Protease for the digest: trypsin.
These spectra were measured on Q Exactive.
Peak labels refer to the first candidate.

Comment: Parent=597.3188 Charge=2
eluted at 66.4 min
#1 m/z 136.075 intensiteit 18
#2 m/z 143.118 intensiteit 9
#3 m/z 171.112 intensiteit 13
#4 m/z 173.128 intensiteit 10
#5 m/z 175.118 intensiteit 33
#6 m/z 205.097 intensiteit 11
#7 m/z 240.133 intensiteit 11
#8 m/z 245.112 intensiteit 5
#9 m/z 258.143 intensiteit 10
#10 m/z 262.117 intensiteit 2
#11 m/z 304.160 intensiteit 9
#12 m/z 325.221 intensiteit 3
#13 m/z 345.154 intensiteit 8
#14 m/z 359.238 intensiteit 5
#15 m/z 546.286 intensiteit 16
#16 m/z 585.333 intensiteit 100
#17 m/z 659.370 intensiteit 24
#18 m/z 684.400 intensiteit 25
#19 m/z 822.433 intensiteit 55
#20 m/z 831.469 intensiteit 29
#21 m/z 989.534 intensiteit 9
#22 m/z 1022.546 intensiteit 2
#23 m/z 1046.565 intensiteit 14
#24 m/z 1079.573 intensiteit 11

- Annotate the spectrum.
  175.118 (y1), 205.097 (b2), 262.117 (b3), 345.154 (b4-H2O), 359.238 (y3), 585.333 (y5), 684.400 (y6), 831.469 (y7), 989.534 (y9), 1046.565 (y10)

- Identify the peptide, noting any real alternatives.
  FGGTFVPEALR, very high

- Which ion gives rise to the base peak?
  The ion y5 accounts for m/z 585.333: the last 5 residues (PEALR), charge 1+.

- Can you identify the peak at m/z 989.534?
  For m/z 989.534, the assignment is y9: the last 9 residues (GTFVPEALR), charge 1+.

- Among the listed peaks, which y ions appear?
  y1, y3, y5, y6, y7, y9 and y10.

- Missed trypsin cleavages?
  None.